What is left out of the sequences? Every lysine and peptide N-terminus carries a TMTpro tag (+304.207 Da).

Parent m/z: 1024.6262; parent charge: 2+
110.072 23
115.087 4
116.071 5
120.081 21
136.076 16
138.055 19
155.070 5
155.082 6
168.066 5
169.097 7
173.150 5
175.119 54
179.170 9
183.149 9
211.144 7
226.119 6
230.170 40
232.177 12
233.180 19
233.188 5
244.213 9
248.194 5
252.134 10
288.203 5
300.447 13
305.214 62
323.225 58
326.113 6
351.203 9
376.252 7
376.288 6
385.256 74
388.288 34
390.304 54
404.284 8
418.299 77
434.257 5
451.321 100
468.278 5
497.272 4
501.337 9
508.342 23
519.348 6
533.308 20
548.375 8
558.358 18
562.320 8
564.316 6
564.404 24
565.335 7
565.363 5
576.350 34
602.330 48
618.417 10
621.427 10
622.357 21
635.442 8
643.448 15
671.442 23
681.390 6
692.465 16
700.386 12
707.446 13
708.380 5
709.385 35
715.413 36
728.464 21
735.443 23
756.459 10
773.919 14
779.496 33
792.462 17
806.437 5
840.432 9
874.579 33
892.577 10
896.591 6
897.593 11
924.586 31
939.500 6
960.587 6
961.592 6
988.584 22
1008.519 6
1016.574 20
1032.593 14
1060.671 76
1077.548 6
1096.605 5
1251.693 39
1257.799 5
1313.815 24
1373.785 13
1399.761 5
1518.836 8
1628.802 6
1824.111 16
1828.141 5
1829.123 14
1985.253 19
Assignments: 451.321 -> y1 +K, 564.404 -> y2 +L, 635.442 -> y3 +A, 692.465 -> y4 +G, 779.496 -> y5 +S, 892.577 -> y6 +I, 1060.671 -> y8 +PA, 1313.815 -> y11 +GPV, 418.299 -> b1 +I, 565.335 -> b2 +M(ox), 622.357 -> b3 +G, 735.443 -> b4 +I, 792.462 -> b5 +G, 988.584 -> b7 +PV, 618.417 -> y3-NH3, 501.337 -> b2-CH4SO, 558.358 -> b3-CH4SO, 671.442 -> b4-CH4SO, 728.464 -> b5-CH4SO, 924.586 -> b7-CH4SO, 390.304 -> a1, 707.446 -> a4, 960.587 -> a7, 351.203 -> int(GPVP), 497.272 -> int(PAISGA), 305.214 -> whole tag, 961.592 -> a7 M+1
Candidate peptides:
  IM(ox)GIGPVPAISGALK (prob. 0.99)
PTMs: oxidation on M2 | Cleavages seen: 12 of 14 | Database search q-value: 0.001 | From protein: 3-ketoacyl-CoA thiolase, mitochondrial (ACAA2, P42765) | Specificity: one end was not made by the enzyme

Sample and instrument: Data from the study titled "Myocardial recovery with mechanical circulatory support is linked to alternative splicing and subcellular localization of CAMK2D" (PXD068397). Biological source: Homo sapiens. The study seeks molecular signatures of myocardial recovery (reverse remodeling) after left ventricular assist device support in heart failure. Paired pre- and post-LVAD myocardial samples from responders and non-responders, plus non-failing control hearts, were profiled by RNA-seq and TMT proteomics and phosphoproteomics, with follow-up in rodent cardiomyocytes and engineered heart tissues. For digestion, trypsin was used. Instrument: Q Exactive HF-X. Fragment peaks have been charge-reduced to 1+ wherever their charge could be determined.